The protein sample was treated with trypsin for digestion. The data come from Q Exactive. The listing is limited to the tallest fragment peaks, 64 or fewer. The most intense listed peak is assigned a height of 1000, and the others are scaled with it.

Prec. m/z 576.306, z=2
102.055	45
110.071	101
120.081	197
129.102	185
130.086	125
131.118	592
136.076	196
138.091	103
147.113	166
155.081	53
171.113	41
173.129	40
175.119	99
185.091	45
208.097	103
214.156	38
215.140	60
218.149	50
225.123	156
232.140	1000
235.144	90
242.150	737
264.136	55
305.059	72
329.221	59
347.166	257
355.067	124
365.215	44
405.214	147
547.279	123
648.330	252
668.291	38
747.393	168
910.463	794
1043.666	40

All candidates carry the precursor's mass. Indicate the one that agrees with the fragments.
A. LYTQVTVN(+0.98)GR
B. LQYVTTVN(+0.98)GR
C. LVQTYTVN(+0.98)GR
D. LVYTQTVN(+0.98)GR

B, i.e. LQYVTTVN(+0.98)GR. The counts of b and y ions that match are 4 for A, 9 for B, 4 for C and 4 for D.

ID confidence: near certain
Fragment matches:
136.076	imm(Y)
175.119	y1
214.156	a2
225.123	b2-NH3
232.140	y2
242.150	b2
347.166	y3
405.214	b3
547.279	y5
648.330	y6
747.393	y7
910.463	y8